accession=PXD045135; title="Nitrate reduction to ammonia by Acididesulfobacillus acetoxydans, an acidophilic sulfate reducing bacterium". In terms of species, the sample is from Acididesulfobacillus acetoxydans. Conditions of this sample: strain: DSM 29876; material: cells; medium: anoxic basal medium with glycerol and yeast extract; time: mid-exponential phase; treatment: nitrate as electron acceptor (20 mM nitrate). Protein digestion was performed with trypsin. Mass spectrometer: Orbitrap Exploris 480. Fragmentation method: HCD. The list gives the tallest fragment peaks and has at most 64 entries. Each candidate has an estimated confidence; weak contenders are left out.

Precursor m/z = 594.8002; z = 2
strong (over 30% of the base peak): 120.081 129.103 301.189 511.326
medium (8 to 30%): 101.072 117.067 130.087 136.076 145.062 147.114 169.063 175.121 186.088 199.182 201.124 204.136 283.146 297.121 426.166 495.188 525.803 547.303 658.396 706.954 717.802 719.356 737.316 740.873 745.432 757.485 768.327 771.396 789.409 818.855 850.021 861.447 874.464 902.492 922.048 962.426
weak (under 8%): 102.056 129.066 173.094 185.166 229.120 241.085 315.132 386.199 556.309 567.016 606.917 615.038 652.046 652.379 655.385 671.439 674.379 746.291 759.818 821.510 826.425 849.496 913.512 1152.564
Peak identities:
147.114 → y(1) +K
204.136 → y(2) +G
301.189 → y(3) +P
511.326 → y(5) +PL
658.396 → y(6) +F
745.432 → y(7) +S
874.464 → y(8) +E
315.132 → b(3) +EGQ
129.103 → y(1)-H2O
130.087 → y(1)-NH3
169.063 → b(2)-H2O
297.121 → b(3)-H2O
426.166 → b(4)-H2O
102.056 → a(1)
101.072 → immonium Q
120.081 → immonium F
First choice: EGQESFPLPGK, almost certain
Mods: none
Molecular formula: C53H81N13O18
Monoisotopic mass: 1187.5823 Da
Error: +3.0 ppm
Explained intensity: 47%
Protein match: Phosphoglucomutase (DEACI_2489, A0A8S0X5N7)
Position in protein: 458-468
Taxon: Acididesulfobacillus acetoxydans
Precursor neutral mass: 1187.586 Da
Order not fixed by the main ion series: E1-Q3, P7-L8